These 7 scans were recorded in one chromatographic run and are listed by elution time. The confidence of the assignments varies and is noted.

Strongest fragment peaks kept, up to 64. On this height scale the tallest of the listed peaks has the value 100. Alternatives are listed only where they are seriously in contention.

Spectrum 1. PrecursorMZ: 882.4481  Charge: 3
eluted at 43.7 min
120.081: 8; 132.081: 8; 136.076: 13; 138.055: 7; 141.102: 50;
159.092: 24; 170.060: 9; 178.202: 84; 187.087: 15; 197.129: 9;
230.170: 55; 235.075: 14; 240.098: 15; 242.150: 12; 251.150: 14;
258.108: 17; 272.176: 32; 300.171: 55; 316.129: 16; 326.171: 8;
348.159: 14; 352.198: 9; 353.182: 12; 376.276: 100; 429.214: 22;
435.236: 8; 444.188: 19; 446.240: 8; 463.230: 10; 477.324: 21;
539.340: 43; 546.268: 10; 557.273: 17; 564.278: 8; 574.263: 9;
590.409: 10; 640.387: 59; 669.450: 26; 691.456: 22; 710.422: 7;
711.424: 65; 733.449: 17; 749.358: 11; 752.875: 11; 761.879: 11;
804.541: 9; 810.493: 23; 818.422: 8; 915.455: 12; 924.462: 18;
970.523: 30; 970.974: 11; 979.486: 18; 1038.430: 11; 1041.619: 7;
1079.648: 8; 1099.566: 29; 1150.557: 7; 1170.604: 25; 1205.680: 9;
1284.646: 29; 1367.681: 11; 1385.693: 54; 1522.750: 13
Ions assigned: 136.076 = imm Y, 159.092 = imm W, 230.170 = whole tag, 240.098 = internal EQ-18, 242.150 = internal QI, 251.150 = internal LH, 258.108 = internal EQ, 272.176 = a2, 300.171 = b2, 316.129 = internal WE, 326.171 = internal PDL, 352.198 = internal LHT, 376.276 = y1, 429.214 = b3, 444.188 = internal WEQ, 463.230 = internal PDLH, 539.340 = y2, 557.273 = b4, 564.278 = internal PDLHT, 640.387 = y3, 711.424 = y4, 752.875 = y11-18^2, 761.879 = y11^2, 810.493 = y5, 818.422 = y12^2, 915.455 = y14-18^2, 924.462 = y14^2, 970.523 = y6, 979.486 = y15-18^2, 1099.566 = y7, 1170.604 = y8, 1284.646 = y9, 1367.681 = y10-18, 1385.693 = y10, 1522.750 = y11
Possible sequences:
1. IWEQIQPDLHTNAEC(cam)VATYK(tmt) | 0.99
Modifications: carbamidomethylation on C15 and a TMT 6/10/11-plex tag on K20
Protein match: Aminoacyl tRNA synthase complex-interacting multifunctional protein 1 (Aimp1, P31230)
Neutral mass: 2644.322 Da

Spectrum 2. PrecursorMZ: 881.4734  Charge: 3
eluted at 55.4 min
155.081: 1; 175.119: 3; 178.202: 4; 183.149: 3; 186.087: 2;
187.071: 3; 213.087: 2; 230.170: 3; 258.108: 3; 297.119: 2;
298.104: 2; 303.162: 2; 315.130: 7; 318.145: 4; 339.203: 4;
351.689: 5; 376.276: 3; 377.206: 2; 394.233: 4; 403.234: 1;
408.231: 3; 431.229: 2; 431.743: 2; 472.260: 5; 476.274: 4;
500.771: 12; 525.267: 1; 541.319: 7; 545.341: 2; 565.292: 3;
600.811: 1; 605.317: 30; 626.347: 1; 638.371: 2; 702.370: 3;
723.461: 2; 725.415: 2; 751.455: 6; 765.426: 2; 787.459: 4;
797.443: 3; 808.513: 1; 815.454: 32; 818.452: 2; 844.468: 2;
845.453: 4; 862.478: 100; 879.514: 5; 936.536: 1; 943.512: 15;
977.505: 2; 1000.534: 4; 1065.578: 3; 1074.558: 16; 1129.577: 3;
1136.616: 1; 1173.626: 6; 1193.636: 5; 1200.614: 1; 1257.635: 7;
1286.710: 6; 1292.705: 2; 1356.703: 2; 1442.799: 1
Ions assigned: 155.081 = internal PG, 175.119 = y1, 186.087 = internal QG, 187.071 = internal GE, 213.087 = internal PD, 230.170 = whole tag, 258.108 = internal GEA, 297.119 = internal QGE-18, 315.130 = internal QGE, 318.145 = internal PGY, 339.203 = internal PIQ, 377.206 = b1, 431.229 = internal PGYL, 431.743 = y8^2, 476.274 = b2, 525.267 = internal PIQGE, 541.319 = b3-64, 545.341 = y5, 605.317 = b3, 638.371 = b4-64, 702.370 = b4, 751.455 = b5-64, 765.426 = y7, 787.459 = a5, 797.443 = b5-18, 815.454 = b5, 844.468 = y8-18, 845.453 = y8-17, 862.478 = y8, 879.514 = b6-64, 936.536 = b7-64, 943.512 = b6, 977.505 = y9, 1000.534 = b7, 1065.578 = b8-64, 1074.558 = y10, 1129.577 = b8, 1136.616 = b9-64, 1173.626 = y11, 1193.636 = b10-64, 1200.614 = b9, 1257.635 = b10, 1286.710 = y12, 1292.705 = b11-64, 1356.703 = b11, 1442.799 = y14
Possible sequences:
1. (tmt)-M(ox)VEPIQGEAGVIVPDPGYLTGVR | 0.99
Modifications: a TMT 6/10/11-plex tag on the N-terminus and oxidation on M1
Protein match: Ornithine aminotransferase, mitochondrial (Oat, P29758)
Neutral mass: 2641.398 Da

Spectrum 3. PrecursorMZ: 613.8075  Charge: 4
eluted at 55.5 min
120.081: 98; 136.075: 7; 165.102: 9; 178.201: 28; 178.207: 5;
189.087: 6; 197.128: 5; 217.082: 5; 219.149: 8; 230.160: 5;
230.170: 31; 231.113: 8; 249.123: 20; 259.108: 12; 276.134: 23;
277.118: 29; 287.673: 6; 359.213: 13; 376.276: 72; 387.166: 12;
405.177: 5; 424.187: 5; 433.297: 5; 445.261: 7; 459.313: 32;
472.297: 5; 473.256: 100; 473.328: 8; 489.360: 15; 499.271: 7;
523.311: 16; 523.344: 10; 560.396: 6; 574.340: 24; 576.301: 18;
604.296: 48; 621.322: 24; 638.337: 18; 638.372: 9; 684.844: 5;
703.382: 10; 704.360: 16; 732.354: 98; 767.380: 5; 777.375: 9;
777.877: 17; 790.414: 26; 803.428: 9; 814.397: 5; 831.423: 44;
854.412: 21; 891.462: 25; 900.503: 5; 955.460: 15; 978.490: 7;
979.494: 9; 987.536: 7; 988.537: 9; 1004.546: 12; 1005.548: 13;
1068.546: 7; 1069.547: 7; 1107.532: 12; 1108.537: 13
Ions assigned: 120.081 = imm F, 189.087 = internal TS, 217.082 = internal SE, 230.170 = whole tag, 249.123 = internal FE-28, 259.108 = internal FE-18, 276.134 = internal FQ, 277.118 = internal FE, 359.213 = b1, 376.276 = y1, 387.166 = internal EFQ-18, 405.177 = internal EFQ, 424.187 = internal FEF, 445.261 = a2, 459.313 = y2-64, 473.256 = b2, 523.311 = y2, 574.340 = y3-64, 576.301 = a3, 604.296 = b3, 638.337 = y3, 703.382 = y4-64, 704.360 = a4, 732.354 = b4, 767.380 = y4, 790.414 = y5-64, 803.428 = a5, 814.397 = b5-17, 831.423 = b5, 854.412 = y5, 891.462 = y6-64, 955.460 = y6, 978.490 = b6, 979.494 = b6 13C, 1004.546 = y7-64, 1005.548 = y7-64 13C, 1068.546 = y7, 1069.547 = y7 13C, 1107.532 = b7, 1108.537 = b7 13C
Possible sequences:
1. (tmt)-ENMQVFEFQLTSEDM(ox)K(tmt) via the M+2 peak | 0.99
Modifications: a TMT 6/10/11-plex tag on the N-terminus, oxidation on M15 and a TMT 6/10/11-plex tag on K16
Protein match: Estradiol 17 beta-dehydrogenase 5 (Akr1c6, P70694)
Neutral mass: 2451.201 Da (M+2 peak)

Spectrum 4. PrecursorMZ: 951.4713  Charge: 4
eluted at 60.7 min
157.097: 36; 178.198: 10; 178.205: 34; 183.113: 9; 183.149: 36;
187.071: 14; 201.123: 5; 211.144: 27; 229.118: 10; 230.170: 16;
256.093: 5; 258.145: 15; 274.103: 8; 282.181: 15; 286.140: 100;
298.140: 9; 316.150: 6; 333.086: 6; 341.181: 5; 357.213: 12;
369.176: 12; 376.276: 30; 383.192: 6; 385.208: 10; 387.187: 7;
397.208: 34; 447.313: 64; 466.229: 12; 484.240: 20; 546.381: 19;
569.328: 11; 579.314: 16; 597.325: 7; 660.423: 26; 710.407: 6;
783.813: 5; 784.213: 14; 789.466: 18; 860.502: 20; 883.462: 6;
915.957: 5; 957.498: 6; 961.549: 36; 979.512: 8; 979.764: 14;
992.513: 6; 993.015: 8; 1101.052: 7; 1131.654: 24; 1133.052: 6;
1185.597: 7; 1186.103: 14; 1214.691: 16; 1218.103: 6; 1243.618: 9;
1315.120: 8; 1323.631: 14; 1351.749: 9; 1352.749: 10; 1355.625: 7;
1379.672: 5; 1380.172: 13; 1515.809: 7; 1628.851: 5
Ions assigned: 157.097 = b2, 183.113 = internal SI-18, 183.149 = internal PL-28, 187.071 = internal GE, 201.123 = internal SI, 211.144 = internal PL, 229.118 = internal EV, 230.170 = whole tag, 256.093 = internal ADS-18, 258.145 = a3, 274.103 = internal ADS, 282.181 = internal PLA, 286.140 = b3, 298.140 = internal DSI-18, 316.150 = internal DSI, 333.086 = internal C(cam)DG, 357.213 = a4, 376.276 = y1, 383.192 = internal GEVP, 385.208 = b4, 387.187 = internal LADS, 397.208 = internal PLAD, 447.313 = y2, 484.240 = internal PLADS, 546.381 = y3, 597.325 = internal PLADSI, 660.423 = y4, 789.466 = y5, 860.502 = y6, 961.549 = y7, 1131.654 = y9, 1214.691 = y10-64, 1351.749 = y11-64, 1352.749 = y11-64 13C, 1628.851 = y13-64
Possible sequences:
1. VGEVPLADSILC(cam)DGLTDAFHNYHM(ox)GITAENVAK(tmt) | 0.70
2. VGEVP(ox)LADSILC(cam)DGLTDAFHNYHMGITAENVAK(tmt) | 0.15
Too few site-determining ions to place the modification firmly.
Protein match: Acetyl-Coenzyme A acetyltransferase 3 (Acat3, Q80X81)
Neutral mass: 3801.856 Da

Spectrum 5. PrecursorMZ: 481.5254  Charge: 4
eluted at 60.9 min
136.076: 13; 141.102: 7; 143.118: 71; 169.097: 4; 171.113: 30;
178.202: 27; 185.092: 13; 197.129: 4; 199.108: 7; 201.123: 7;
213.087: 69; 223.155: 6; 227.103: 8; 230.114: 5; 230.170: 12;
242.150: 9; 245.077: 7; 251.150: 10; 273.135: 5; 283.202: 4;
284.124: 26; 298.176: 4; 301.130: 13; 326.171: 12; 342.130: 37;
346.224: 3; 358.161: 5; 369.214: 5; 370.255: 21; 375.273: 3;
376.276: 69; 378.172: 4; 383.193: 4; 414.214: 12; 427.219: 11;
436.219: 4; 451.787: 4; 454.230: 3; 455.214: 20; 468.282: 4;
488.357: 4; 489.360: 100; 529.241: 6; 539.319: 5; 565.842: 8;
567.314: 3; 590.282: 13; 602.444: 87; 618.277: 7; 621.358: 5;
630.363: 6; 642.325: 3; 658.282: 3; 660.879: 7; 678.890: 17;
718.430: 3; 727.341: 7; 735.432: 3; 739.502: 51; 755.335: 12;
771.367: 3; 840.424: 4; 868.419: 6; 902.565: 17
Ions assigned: 136.076 = imm Y, 141.102 = internal AP-28, 143.118 = a2, 169.097 = internal AP, 171.113 = b2, 185.092 = internal PD-28, 199.108 = internal PE-28, 213.087 = internal PD, 223.155 = internal HL-28, 227.103 = internal PE, 230.170 = whole tag, 242.150 = b3, 245.077 = internal ED, 251.150 = internal HL, 273.135 = internal YH-28, 284.124 = internal APD, 301.130 = internal YH, 326.171 = internal PDL, 342.130 = internal PED, 358.161 = internal EDL, 370.255 = y4^2, 376.276 = y1, 414.214 = internal LYH, 436.219 = b5-18, 451.787 = y5^2, 454.230 = b5, 455.214 = internal DLPE, 489.360 = y2, 529.241 = internal DLYH, 539.319 = a6, 565.842 = y7^2, 567.314 = b6, 602.444 = y3, 618.277 = internal PEDLY, 621.358 = y8-18^2, 630.363 = y8^2, 678.890 = y9^2, 735.432 = y10^2, 739.502 = y4, 755.335 = internal PEDLYH, 902.565 = y5
Possible sequences:
1. GLAPDLPEDLYHLIK(tmt) | 0.99
Modifications: a TMT 6/10/11-plex tag on K15
Protein match: Small ribosomal subunit protein uS15 (Rps13, P62301)
Neutral mass: 1922.072 Da

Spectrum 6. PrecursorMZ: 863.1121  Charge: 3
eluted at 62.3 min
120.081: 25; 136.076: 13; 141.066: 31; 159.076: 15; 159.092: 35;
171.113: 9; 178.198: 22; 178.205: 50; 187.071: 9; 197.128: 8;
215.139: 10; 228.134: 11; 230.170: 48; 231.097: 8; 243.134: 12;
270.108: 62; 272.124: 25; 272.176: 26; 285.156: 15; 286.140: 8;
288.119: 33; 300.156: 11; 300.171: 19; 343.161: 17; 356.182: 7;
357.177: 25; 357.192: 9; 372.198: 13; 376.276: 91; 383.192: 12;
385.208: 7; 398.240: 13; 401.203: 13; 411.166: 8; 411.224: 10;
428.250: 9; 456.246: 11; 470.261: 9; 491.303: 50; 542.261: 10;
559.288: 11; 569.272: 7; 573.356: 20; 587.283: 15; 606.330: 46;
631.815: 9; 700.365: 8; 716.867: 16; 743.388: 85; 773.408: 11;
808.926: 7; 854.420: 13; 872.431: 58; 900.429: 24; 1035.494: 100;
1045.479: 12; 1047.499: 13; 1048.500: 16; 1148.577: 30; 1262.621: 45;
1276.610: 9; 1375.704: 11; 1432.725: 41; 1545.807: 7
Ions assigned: 136.076 = imm Y, 141.066 = b2-18, 159.076 = b2, 159.092 = imm W, 171.113 = internal LG, 187.071 = internal DA, 215.139 = internal EL-28, 228.134 = internal LN, 230.170 = whole tag, 231.097 = internal TE, 243.134 = internal EL, 270.108 = b3-18, 272.124 = internal GVD, 272.176 = internal LW-28, 285.156 = internal GLN, 286.140 = internal VDA, 288.119 = b3, 300.156 = internal DAL, 300.171 = internal LW, 343.161 = internal GVDA, 357.177 = internal DALG, 357.192 = internal WLG, 372.198 = y4^2, 376.276 = y1, 383.192 = b4-18, 385.208 = internal LGVD, 398.240 = internal LGLN, 401.203 = b4, 491.303 = y2, 559.288 = a5, 569.272 = b5-18, 587.283 = b5, 606.330 = y3, 631.815 = y8^2, 700.365 = b6, 716.867 = y10^2, 743.388 = y4, 773.408 = y11^2, 808.926 = y12^2, 854.420 = y5-18, 872.431 = y5, 1035.494 = y6, 1148.577 = y7, 1262.621 = y8, 1375.704 = y9, 1432.725 = y10, 1545.807 = y11
Possible sequences:
1. GTELWLGVDALGLNIYEHDDK(tmt) | 0.99
Modifications: a TMT 6/10/11-plex tag on K21
Protein match: Radixin (Rdx, P26043)
Neutral mass: 2586.314 Da

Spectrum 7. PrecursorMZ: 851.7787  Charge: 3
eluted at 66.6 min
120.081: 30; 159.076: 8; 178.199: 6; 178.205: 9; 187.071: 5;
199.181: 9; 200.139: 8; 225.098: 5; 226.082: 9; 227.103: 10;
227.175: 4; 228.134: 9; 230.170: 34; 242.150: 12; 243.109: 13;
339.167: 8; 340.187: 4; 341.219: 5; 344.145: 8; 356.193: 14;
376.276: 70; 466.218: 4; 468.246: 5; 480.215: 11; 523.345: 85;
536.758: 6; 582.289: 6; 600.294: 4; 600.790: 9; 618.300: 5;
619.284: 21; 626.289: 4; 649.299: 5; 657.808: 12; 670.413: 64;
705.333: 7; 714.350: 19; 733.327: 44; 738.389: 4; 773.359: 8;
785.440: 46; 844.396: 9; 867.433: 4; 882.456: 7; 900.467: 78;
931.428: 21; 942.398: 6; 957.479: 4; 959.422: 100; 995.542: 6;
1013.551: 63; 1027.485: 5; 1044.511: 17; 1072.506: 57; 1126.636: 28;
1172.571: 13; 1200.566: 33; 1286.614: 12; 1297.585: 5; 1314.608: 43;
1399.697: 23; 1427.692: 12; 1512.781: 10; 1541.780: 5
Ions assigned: 120.081 = imm F, 159.076 = a2, 187.071 = b2, 199.181 = internal LL-28, 200.139 = internal NL-28, 227.103 = internal PE, 227.175 = internal LL, 228.134 = internal NL, 230.170 = whole tag, 242.150 = internal LQ, 243.109 = internal QN, 340.187 = internal PEL, 341.219 = internal NLL, 344.145 = internal LDD, 356.193 = internal LQN, 376.276 = y1, 468.246 = internal PELQ, 480.215 = b8^2, 523.345 = y2, 536.758 = b9^2, 582.289 = internal PELQN, 600.790 = b10^2, 619.284 = b5, 649.299 = b11-17^2, 657.808 = b11^2, 670.413 = y3, 705.333 = a6, 714.350 = b12^2, 733.327 = b6, 785.440 = y4, 882.456 = y5-18, 900.467 = y5, 931.428 = a8, 942.398 = b8-17, 959.422 = b8, 995.542 = y6-18, 1013.551 = y6, 1044.511 = a9, 1072.506 = b9, 1126.636 = y7, 1172.571 = a10, 1200.566 = b10, 1286.614 = a11, 1297.585 = b11-17, 1314.608 = b11, 1399.697 = a12, 1427.692 = b12
Possible sequences:
1. DAFERNPELQNLLLDDFFK(tmt) | 0.99
Modifications: a TMT 6/10/11-plex tag on K19
Protein match: 6-phosphogluconate dehydrogenase, decarboxylating (Pgd, Q9DCD0)
Neutral mass: 2552.314 Da

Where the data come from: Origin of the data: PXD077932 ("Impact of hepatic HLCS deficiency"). The sample material stems from Mus musculus. The sample: run type: fraction series; material: liver; genotype: Hlcs floxed; time: 24 h fasted; tmt mix: eGFP-injected control and iCre-injected Hlcs liver knockout; fraction: 1. The proteins underwent trypsin digestion. The spectra come from Orbitrap Fusion Lumos, and fragmentation was by HCD.